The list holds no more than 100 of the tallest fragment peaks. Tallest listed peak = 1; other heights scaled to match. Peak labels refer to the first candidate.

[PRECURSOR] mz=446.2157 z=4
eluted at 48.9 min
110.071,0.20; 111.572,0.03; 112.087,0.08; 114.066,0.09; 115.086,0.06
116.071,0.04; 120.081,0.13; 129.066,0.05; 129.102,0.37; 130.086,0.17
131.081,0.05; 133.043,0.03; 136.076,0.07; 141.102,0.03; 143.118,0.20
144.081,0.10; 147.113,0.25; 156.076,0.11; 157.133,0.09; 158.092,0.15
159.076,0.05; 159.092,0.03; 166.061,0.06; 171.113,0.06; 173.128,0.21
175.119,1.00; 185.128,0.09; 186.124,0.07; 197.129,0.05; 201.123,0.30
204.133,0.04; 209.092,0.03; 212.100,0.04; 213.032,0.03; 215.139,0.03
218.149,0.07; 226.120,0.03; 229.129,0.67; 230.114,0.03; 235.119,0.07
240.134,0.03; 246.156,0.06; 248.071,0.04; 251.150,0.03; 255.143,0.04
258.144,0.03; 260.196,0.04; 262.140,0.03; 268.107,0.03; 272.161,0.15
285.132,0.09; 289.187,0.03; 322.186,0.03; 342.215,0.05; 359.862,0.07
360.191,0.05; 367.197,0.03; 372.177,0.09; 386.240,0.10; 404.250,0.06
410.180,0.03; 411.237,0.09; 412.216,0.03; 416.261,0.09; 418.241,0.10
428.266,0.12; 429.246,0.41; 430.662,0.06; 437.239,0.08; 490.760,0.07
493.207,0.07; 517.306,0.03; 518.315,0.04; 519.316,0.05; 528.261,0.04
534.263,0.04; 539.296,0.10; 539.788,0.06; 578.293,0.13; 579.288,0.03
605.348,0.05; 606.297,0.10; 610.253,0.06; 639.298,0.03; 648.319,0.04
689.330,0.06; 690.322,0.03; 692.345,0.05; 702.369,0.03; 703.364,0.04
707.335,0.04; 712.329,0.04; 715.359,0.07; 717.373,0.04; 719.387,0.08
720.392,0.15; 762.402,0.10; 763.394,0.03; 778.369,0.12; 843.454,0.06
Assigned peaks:
* 147.11 = y1 +K
* 218.15 = y2 +A
* 289.19 = y3 +A
* 386.24 = y4 +P
* 258.14 = y5²⁺ +E
* 715.36 = y7 +AE
* 843.45 = y8 +K
* 490.76 = y9²⁺ +H
* 539.30 = y10²⁺ +P
* 359.86 = y10³⁺
* 717.37 = y14²⁺
* 248.07 = b2 +SC(cam)
* 129.10 = y1-H2O
* 130.09 = y1-NH3
* 201.12 = y2-NH3
* 272.16 = y3-NH3
* 110.07 = immonium H
* 133.04 = immonium C(cam)
Peptide: SC(cam)TGALDPHKAEEPAAK (prob. 99%)
Molecular formula: C74H120N22O27S
Cleavages seen: 11 of 16
Organism: Mus musculus
Residues whose order the peaks leave open: S1-C2, G4-D7, A11-E12

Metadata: Organism of origin: Mus musculus. Cleaved with trypsin. The instrument in this experiment was Orbitrap Exploris 480; ions were fragmented by HCD.